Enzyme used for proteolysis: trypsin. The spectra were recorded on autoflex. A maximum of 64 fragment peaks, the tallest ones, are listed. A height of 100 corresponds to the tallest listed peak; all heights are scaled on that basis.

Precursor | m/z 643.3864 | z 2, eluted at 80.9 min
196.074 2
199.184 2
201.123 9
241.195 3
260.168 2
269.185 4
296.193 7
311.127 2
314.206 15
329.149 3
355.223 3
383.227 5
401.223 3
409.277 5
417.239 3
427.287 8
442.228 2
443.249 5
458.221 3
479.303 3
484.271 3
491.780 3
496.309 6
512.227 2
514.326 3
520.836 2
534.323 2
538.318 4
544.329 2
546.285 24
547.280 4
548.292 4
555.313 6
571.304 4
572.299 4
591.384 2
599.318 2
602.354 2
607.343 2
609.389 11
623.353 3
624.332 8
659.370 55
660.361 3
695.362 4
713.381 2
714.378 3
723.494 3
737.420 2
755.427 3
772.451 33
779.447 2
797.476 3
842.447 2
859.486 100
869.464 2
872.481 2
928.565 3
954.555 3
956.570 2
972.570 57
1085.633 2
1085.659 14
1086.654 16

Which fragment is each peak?
y4 = 417.239, y5 +E = 546.285, y6 +L = 659.370, y7 +I = 772.451, y8 +S = 859.486, y9 +L = 972.570, y10 +I = 1085.659, b2 +SI = 201.123, b3 +I = 314.206, b4 +L = 427.287, b5 +S = 514.326, y7-NH3 = 755.427, y8-NH3 = 842.447, y9-H2O = 954.555, y10-H2O++ = 534.323, b3-H2O = 296.193, b4-H2O = 409.277, b5-H2O = 496.309, b6-H2O = 609.389, int LEQA = 442.228, int SILE = 443.249, y10 iso1 = 1086.654

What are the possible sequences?
- SIILSILEQAAK (high)